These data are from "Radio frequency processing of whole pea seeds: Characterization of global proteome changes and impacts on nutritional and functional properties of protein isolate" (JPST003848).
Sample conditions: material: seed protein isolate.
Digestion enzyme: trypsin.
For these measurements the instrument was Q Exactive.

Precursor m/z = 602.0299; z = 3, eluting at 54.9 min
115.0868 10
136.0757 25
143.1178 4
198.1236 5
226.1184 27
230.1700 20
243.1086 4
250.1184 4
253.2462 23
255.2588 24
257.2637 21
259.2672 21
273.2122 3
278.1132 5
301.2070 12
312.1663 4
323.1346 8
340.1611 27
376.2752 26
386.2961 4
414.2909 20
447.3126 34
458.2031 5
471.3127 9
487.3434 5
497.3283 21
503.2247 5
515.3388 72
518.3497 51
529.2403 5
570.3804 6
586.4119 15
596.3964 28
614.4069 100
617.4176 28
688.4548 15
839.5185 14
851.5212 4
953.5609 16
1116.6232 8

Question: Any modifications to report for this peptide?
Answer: Yes. On the peptide: a TMT 6/10/11-plex tag on the N-terminus and a TMT 6/10/11-plex tag on K13.

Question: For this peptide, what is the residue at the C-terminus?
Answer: K, that is, lysine.

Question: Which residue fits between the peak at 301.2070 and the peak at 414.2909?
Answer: The two peaks differ by 113.0839; this matches leucine or isoleucine (L/I), residue mass 113.0841.

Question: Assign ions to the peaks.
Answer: [(376.28, "y1"), (447.31, "y2"), (518.35, "y3"), (617.42, "y4"), (688.45, "y5"), (851.52, "y6"), (301.21, "b1"), (414.29, "b2"), (515.34, "b3"), (614.41, "b4"), (839.52, "b6"), (953.56, "b7"), (1116.62, "b8"), (497.33, "b3-H2O"), (596.40, "b4-H2O"), (273.21, "a1"), (386.30, "a2"), (487.34, "a3"), (586.41, "a4"), (198.12, "int(PQ-CO)"), (226.12, "int(PQ)"), (243.11, "int(QN)"), (250.12, "int(NY-CO)"), (278.11, "int(NY)"), (340.16, "int(PQN)"), (503.22, "int(PQNY)"), (136.08, "imm. Y"), (230.17, "whole tag")]

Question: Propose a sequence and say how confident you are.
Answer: (tmt)-ALTVPQNYAVAAK(tmt) - 99%

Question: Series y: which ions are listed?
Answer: y1, y2, y3, y4, y5 and y6.

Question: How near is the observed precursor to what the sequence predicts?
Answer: The computed m/z is 602.0293; the error is therefore +1.0 ppm.

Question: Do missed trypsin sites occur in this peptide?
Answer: It has none.